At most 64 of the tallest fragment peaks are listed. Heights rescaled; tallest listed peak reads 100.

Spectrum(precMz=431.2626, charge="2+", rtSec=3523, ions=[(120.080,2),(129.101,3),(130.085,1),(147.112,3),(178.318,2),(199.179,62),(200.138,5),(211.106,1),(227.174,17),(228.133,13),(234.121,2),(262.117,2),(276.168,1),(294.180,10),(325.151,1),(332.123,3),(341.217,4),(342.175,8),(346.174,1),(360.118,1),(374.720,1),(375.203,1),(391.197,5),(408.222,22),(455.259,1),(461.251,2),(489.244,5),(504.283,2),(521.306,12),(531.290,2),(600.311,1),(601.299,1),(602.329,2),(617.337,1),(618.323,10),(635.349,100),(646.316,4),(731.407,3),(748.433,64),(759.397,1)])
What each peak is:
immonium F	120.080
y1-H2O	129.101
y1-NH3	130.085
y1	147.112
a2	199.179
int. LN-CO	200.138
b2	227.174
int. LN	228.133
int. NF-CO	234.121
int. NF	262.117
y2-H2O	276.168
y2	294.180
b3	341.217
int. NIN	342.175
y6++	374.720
int. INF	375.203
y3-NH3	391.197
y3	408.222
int. LNIN	455.259
int. NINF	489.244
y4-NH3	504.283
y4	521.306
y5-NH3	618.323
y5	635.349
y6-NH3	731.407
y6	748.433
Candidate: ILNINFK, 99%
PTMs: none
Chemical formula: C41H68N10O10
Calculated monoisotopic mass: 860.5120 Da
Precursor mass error: -1.6 ppm
Share of listed intensity explained: 94%
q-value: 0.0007
Observed mass: 860.511 Da

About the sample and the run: Species in the dataset: Yarrowia lipolytica and Rhodotorula toruloides. Sample details: strain: IFO0880; material: cells; method: label-free data-dependent acquisition, Orbitrap Fusion Lumos. Cleavage enzyme: trypsin. The fragments were produced by HCD.